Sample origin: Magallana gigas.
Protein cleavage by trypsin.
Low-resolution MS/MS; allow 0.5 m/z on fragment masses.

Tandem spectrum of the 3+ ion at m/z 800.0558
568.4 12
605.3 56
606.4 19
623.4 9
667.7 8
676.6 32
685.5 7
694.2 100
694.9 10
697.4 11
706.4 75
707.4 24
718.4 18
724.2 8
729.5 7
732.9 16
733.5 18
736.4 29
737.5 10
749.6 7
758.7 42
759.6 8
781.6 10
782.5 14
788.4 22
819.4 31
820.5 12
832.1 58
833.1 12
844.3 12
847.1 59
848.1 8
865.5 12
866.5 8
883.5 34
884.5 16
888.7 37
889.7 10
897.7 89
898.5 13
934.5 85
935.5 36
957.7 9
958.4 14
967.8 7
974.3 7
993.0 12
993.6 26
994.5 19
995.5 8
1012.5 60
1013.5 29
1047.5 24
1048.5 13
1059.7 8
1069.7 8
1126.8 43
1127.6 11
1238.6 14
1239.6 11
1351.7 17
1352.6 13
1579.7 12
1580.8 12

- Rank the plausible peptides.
  VYDSGTIFEPEILDITDDDLK (prob. 99%)

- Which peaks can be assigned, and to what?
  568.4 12 n/a
605.3 56 y5
606.4 19 y5 isotope
623.4 9 b6
667.7 8 n/a
676.6 32 b12^2
685.5 7 n/a
694.2 100 y12^2
694.9 10 n/a
697.4 11 n/a
706.4 75 y6
707.4 24 y6 isotope
718.4 18 b7-H2O
724.2 8 n/a
729.5 7 n/a
732.9 16 b13^2
733.5 18 n/a
736.4 29 b7
737.5 10 b7 isotope
749.6 7 y13-H2O^2
758.7 42 y13^2
759.6 8 n/a
781.6 10 b14-H2O^2
782.5 14 n/a
788.4 22 n/a
819.4 31 y7
820.5 12 y7 isotope
832.1 58 y14^2
833.1 12 n/a
844.3 12 n/a
847.1 59 b15^2
848.1 8 n/a
865.5 12 b8-H2O
866.5 8 b8-H2O isotope
883.5 34 b8
884.5 16 b8 isotope
888.7 37 y15^2
889.7 10 n/a
897.7 89 b16^2
898.5 13 n/a
934.5 85 y8
935.5 36 y8 isotope
957.7 9 n/a
958.4 14 n/a
967.8 7 y17^2
974.3 7 n/a
993.0 12 n/a
993.6 26 n/a
994.5 19 n/a
995.5 8 n/a
1012.5 60 b9 or b18^2
1013.5 29 n/a
1047.5 24 y9
1048.5 13 y9 isotope
1059.7 8 y19-H2O^2
1069.7 8 n/a
1126.8 43 b20^2
1127.6 11 n/a
1238.6 14 b11
1239.6 11 b11 isotope
1351.7 17 b12
1352.6 13 b12 isotope
1579.7 12 b14
1580.8 12 b14 isotope

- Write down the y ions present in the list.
  y5, y6, y7, y8, y9, y12, y13, y14, y15 and y17.

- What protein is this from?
  60S acidic ribosomal protein P0 (CGI_10010682, K1QWX2), residues 192 to 212 (not unique: other genes encoding it, 1).

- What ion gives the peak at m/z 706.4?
  At m/z 706.4: y6, corresponding to the last 6 residues (TDDDLK), charge 1+.

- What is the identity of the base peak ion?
  The signal at m/z 694.2 corresponds to y12^2, namely the last 12 residues (PEILDITDDDLK), charge 2+.